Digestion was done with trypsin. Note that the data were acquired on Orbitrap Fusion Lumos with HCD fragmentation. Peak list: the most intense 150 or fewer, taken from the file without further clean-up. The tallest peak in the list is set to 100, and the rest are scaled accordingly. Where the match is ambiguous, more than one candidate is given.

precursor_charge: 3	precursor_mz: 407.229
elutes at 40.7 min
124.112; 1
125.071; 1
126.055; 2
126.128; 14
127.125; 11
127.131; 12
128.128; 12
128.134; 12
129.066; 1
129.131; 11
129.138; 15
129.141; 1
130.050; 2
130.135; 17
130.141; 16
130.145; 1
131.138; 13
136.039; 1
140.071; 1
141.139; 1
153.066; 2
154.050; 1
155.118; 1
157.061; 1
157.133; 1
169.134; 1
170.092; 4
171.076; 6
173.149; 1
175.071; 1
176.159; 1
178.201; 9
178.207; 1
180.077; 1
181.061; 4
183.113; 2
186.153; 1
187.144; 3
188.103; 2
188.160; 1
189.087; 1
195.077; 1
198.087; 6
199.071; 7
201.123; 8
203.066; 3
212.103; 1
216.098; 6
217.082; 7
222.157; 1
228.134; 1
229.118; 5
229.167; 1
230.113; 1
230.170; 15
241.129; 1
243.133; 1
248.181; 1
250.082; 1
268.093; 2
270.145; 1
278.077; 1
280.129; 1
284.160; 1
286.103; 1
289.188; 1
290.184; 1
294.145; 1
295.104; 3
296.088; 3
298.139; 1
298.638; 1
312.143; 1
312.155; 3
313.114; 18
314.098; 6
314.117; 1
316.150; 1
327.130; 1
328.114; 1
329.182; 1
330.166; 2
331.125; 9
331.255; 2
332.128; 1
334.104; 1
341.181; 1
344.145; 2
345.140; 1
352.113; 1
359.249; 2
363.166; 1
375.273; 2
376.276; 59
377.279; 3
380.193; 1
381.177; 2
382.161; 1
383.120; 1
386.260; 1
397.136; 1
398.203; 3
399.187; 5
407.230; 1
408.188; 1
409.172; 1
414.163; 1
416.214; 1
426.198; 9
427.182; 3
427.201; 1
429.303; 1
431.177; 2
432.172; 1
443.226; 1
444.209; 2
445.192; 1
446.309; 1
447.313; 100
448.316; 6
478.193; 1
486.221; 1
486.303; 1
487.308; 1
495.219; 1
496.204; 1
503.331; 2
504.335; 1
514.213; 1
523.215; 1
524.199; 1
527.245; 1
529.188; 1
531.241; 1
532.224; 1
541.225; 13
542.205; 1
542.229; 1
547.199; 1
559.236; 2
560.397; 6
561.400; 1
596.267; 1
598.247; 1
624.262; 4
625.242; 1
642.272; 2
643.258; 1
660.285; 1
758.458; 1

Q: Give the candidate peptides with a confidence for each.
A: {"QSDLDTLAK[TMT6plex]": 0.99}

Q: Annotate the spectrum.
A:
- y2, 447.313
- y1, 376.276
- b3-18, 313.114
- reporter ion, 130.135
- reporter ion, 130.141
- tag ion, 230.170
- reporter ion, 129.138
- reporter ion, 126.128
- b5-18, 541.225
- reporter ion, 131.138
- reporter ion, 128.134
- reporter ion, 128.128
- reporter ion, 127.131
- reporter ion, 127.125
- reporter ion, 129.131
- b3, 331.125
- b4-18, 426.198
- DL-28 internal, 201.123
- DT internal, 217.082
- b2-17, 199.071
- y2 M+1, 448.316
- b2-18, 198.087
- b3-17, 314.098
- b2, 216.098
- y3, 560.397
- DL internal, 229.118
- y1 M+1, 377.279
- b4-17, 427.182
- LDT-18 internal, 312.155
- SD internal, 203.066
- b4, 444.209
- b6-18, 642.272
- SDLD internal, 431.177
- DLD internal, 344.145
- LDT internal, 330.166
- a2, 188.103
- y1-17, 359.249
- b5, 559.236
- SDL internal, 316.150
- DT-28 internal, 189.087
- b5-18 M+1, 542.229
- b6-17, 643.258
- y2-18, 429.303
- SD-28 internal, 175.071
- b3-18 M+1, 314.117
- y5-18, 758.458
- a4, 416.214
- SDL-18 internal, 298.139
- y3 M+1, 561.400
- b5-17, 542.205
- reporter ion, 129.141
- a5, 531.241
- reporter ion, 130.145
- b3 M+1, 332.128
- b4-18 M+1, 427.201
- b6, 660.285
- DLDT internal, 445.192
- prec^3+, 407.230

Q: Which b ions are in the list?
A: b2, b3, b4, b5 and b6.

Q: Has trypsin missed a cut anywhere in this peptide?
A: No site was missed.

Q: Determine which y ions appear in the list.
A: y1, y2 and y3.

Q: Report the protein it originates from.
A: Ornithine transcarbamylase, mitochondrial (Otc, P11725), residues 145 to 153.